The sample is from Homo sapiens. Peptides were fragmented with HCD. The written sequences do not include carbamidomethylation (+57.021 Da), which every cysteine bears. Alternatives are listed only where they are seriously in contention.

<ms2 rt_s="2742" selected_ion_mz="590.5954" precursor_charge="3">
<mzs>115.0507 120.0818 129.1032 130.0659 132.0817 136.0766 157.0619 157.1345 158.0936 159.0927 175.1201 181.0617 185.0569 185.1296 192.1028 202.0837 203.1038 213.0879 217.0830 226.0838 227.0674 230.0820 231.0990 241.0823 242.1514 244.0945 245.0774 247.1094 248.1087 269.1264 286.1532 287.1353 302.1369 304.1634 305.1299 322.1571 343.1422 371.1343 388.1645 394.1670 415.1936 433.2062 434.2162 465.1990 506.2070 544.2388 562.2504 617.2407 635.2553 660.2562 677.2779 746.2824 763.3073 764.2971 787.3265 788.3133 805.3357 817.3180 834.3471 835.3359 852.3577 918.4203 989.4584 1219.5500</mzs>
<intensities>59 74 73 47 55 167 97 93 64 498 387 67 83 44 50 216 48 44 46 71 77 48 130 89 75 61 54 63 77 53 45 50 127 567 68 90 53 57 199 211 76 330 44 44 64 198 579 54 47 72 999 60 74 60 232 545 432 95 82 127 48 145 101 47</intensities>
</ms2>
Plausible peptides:
* SNWYTEALQDEEER, probability 99%
Mods: none; From protein: Melanoma-associated antigen B10 (MAGEB10, Q96LZ2); Protein positions: 304-317; Taxon: Homo sapiens; Precursor neutral mass: 1768.764 Da; Residues whose order the peaks leave open: S1-N2, T5-E6
Ion assignments: {"175.1201": "y1", "304.1634": "y2", "433.2062": "y3", "562.2504": "y4", "677.2779": "y5", "805.3357": "y6", "918.4203": "y7", "989.4584": "y8", "1219.5500": "y10", "202.0837": "b2", "388.1645": "b3", "852.3577": "b7", "158.0936": "y1-NH3", "286.1532": "y2-H2O", "287.1353": "y2-NH3", "415.1936": "y3-H2O", "544.2388": "y4-H2O", "660.2562": "y5-NH3", "787.3265": "y6-H2O", "788.3133": "y6-NH3", "394.1670": "y6-H2O++", "185.0569": "b2-NH3", "371.1343": "b3-NH3", "635.2553": "b5-NH3", "763.3073": "b6-H2O", "764.2971": "b6-NH3", "834.3471": "b7-H2O", "835.3359": "b7-NH3", "157.1345": "int. AL-CO", "185.1296": "int. AL", "203.1038": "int. TE-CO", "213.0879": "int. TE-H2O", "217.0830": "int. DE-CO", "227.0674": "int. DE-H2O", "231.0990": "int. TE", "242.1514": "int. LQ", "244.0945": "int. QD", "245.0774": "int. DE", "302.1369": "int. TEA", "465.1990": "int. YTEA", "136.0766": "Imm-Y", "159.0927": "Imm-W"}